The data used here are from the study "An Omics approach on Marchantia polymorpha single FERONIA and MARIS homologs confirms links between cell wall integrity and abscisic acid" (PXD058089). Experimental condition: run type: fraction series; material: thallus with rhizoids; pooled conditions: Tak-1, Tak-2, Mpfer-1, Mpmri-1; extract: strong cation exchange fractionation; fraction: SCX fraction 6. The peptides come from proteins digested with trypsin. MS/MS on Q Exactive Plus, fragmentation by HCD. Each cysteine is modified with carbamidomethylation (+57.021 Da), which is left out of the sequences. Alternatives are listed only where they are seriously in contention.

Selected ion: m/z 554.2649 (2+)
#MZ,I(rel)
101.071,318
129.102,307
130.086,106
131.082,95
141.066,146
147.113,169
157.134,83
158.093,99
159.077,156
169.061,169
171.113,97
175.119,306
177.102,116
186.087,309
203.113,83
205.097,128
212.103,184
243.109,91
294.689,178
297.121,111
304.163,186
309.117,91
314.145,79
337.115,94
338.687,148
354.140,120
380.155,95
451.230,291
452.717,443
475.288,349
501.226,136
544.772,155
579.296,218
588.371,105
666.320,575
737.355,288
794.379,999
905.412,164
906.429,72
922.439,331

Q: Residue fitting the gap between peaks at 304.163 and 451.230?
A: The difference is 147.067, which corresponds to phenylalanine (F), residue mass 147.068.

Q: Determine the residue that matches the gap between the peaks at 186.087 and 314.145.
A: Between the peaks lies a gap of 128.058, matching glutamine (Q), for which the residue mass is 128.059.

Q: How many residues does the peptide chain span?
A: It has 10 residues.

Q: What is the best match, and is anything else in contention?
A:
1. ANQGASQFER - high, 99%

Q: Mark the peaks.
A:
- 101.071: Q immonium
- 131.082: int. AS-CO
- 141.066: int. AS-H2O
- 158.093: a2
- 159.077: int. AS
- 169.061: b2-NH3
- 175.119: y1
- 186.087: b2
- 243.109: int. NQ
- 297.121: b3-NH3
- 304.163: y2
- 314.145: b3
- 354.140: b4-NH3
- 451.230: y3
- 452.717: y8-H2O++
- 666.320: y5
- 737.355: y6
- 794.379: y7
- 905.412: y8-NH3
- 922.439: y8

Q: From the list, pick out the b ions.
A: b2 and b3.

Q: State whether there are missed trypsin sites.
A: None were missed.